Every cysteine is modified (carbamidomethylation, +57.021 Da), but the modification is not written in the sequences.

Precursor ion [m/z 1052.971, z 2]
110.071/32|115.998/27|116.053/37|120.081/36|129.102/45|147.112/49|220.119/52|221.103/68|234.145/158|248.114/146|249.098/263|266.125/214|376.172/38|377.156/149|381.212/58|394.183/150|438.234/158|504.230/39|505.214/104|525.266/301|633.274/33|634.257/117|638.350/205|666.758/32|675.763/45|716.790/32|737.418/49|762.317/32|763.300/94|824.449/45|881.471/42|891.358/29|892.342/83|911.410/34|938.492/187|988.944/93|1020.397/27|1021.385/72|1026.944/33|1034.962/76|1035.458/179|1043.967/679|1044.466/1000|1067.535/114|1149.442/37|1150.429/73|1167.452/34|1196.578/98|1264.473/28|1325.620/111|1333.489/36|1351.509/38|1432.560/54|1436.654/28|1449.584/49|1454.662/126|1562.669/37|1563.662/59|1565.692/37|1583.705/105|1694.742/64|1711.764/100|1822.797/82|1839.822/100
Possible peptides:
* QHQQEEEEEGGSVLSGFSK, probability 0.99
Chemical formula: C87H133N25O36
Monoisotopic mass: 2103.9345 Da
Bond coverage: 18 of 18
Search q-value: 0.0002
Protein: Glycinin G4 (GY4, P02858)
Protein's organism: Glycine max
Observed mass: 2103.927 Da
Specificity: one end was not made by the enzyme
Order not fixed by the main ion series: none
Peak identities:
imm H	110.071
imm F	120.081
y1-H2O	129.102
y1	147.112
y2	234.145
b2-H2O	248.114
b2-NH3	249.098
b2	266.125
b3-H2O	376.172
b3-NH3	377.156
y3	381.212
b3	394.183
y4	438.234
b4-H2O	504.230
b4-NH3	505.214
y5	525.266
b5-H2O	633.274
b5-NH3	634.257
y6	638.350
b12-H2O^2	675.763
y7	737.418
b6-H2O	762.317
b6-NH3	763.300
y8	824.449
y9	881.471
b7-H2O	891.358
b7-NH3	892.342
y17-H2O^2	911.410
y10	938.492
y18^2	988.944
b8-H2O	1020.397
b8-NH3	1021.385
precursor-H2O^2	1043.967
precursor-NH3^2	1044.466
y11	1067.535
b9-H2O	1149.442
b9-NH3	1150.429
b9	1167.452
y12	1196.578
b11-NH3	1264.473
y13	1325.620
b12-NH3	1351.509
y14-H2O	1436.654
b13-H2O	1449.584
y14	1454.662
b14-H2O	1562.669
b14-NH3	1563.662
y15-H2O	1565.692
y15	1583.705
y16-NH3	1694.742
y16	1711.764
y17-NH3	1822.797
y17	1839.822

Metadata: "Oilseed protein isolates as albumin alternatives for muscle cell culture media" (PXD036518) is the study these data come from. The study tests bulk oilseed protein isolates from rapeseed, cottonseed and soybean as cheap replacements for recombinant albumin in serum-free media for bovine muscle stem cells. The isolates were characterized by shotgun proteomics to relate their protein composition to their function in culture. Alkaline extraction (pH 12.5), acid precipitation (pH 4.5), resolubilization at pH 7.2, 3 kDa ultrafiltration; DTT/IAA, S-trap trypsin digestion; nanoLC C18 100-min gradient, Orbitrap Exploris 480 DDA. Experimental condition: organism: Glycine max; material: soybean protein isolate; extract: alkaline extraction, acid precipitation, soluble at pH 7.2, ultrafiltration 3 kDa. Digestion of the proteins employed trypsin. Spectra were recorded on Orbitrap Exploris 480 using HCD fragmentation.